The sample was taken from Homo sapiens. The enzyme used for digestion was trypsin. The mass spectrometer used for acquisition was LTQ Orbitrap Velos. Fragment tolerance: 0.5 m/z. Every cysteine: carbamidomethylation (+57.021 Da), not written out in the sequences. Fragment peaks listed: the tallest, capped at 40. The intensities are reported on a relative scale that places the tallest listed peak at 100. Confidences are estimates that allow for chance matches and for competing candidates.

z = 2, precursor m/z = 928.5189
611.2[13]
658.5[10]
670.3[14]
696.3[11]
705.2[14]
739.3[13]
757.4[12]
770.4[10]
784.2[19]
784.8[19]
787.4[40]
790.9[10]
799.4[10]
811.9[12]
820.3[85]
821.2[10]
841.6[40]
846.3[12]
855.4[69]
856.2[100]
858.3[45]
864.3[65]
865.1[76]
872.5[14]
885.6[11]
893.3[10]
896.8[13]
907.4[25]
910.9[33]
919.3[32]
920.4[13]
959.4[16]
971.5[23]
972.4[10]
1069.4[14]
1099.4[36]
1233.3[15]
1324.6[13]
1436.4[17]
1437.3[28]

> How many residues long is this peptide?
Residue count: 17.

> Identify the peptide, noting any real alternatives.
SRLMGLEALKSHIMAAK - 0.99

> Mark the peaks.
658.5 (b6), 670.3 (y6), 739.3 (y7-H2O), 757.4 (y7), 770.4 (b7-NH3), 787.4 (b7), 855.4 (b16(2+)), 858.3 (b8), 919.3 (p-H2O(2+)), 971.5 (b9), 972.4 (b9 M+1), 1069.4 (y10), 1099.4 (b10)

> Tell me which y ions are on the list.
y6, y7 and y10.